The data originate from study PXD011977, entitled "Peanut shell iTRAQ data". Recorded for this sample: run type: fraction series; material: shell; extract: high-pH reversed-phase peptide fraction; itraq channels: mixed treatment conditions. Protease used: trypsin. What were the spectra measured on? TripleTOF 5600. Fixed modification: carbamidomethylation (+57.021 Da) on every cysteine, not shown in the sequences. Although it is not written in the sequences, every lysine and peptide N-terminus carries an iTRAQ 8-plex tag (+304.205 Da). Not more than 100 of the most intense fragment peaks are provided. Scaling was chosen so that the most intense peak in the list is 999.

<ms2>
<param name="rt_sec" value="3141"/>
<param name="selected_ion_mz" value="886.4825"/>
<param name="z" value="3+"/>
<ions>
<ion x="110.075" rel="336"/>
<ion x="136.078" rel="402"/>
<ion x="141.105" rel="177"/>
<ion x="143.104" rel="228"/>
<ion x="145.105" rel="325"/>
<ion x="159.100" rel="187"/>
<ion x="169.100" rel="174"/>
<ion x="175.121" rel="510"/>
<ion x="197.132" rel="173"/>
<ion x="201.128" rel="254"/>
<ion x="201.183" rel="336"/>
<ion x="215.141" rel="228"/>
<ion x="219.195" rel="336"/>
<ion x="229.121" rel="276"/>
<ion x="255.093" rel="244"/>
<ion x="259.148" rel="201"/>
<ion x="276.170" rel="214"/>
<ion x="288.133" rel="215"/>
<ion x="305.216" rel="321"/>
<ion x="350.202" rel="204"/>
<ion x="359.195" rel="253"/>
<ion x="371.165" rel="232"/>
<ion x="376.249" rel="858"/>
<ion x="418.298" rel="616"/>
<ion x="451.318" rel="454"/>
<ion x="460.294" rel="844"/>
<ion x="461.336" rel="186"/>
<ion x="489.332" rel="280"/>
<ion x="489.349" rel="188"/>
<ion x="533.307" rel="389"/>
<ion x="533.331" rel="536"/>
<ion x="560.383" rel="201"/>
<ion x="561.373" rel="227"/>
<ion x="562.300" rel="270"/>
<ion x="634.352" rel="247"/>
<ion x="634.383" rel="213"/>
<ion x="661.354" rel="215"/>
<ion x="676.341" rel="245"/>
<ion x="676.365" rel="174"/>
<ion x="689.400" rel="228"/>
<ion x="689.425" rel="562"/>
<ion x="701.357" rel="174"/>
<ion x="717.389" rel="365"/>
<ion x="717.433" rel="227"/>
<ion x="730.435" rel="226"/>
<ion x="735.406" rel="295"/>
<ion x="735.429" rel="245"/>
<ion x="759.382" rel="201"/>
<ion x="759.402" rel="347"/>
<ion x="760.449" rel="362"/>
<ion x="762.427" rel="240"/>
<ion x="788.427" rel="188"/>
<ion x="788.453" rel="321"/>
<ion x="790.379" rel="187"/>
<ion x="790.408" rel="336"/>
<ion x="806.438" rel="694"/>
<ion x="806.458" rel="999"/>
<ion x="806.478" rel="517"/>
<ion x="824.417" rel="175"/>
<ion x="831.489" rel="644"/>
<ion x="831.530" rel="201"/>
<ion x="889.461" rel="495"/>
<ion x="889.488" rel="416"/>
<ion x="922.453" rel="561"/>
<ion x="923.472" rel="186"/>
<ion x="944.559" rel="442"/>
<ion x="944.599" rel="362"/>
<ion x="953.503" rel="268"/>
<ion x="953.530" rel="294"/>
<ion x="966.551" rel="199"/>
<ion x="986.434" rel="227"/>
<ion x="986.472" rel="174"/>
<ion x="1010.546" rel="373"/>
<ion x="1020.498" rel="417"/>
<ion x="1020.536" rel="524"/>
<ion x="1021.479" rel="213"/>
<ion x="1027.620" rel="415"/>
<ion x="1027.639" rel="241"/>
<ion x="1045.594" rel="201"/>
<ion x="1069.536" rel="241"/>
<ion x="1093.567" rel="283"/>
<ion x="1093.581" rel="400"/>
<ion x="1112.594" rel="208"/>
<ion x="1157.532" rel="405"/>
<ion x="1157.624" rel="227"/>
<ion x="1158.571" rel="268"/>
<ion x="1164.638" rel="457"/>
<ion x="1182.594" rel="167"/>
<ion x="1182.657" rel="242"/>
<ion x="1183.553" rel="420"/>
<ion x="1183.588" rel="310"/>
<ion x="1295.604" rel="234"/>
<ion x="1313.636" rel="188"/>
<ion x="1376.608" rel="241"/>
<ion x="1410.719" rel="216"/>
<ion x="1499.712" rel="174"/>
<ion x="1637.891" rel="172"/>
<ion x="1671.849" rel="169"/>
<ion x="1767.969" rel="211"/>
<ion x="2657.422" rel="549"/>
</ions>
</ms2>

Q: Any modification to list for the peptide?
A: No reportable modification.

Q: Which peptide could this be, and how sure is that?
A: ALAEAALTIENVHMVEVVGSGSR - 0.99

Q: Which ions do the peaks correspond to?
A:
* 175.121 = y1
* 562.300 = y6
* 661.354 = y7
* 790.408 = y8
* 889.461 = y9
* 1020.498 = y10
* 1499.712 = y14
* 376.249 = b1
* 489.332 = b2
* 689.425 = b4
* 760.449 = b5
* 831.489 = b6
* 944.559 = b7
* 1637.891 = b13
* 1027.620 = b8-H2O
* 461.336 = a2
* 2657.422 = prec

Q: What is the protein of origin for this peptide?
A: Heat shock 70 kDa protein (Ahy_B09g094800, A0A444XCH2), residues 321 to 343 (shared; other genes: 1).

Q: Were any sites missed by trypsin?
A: The peptide contains none.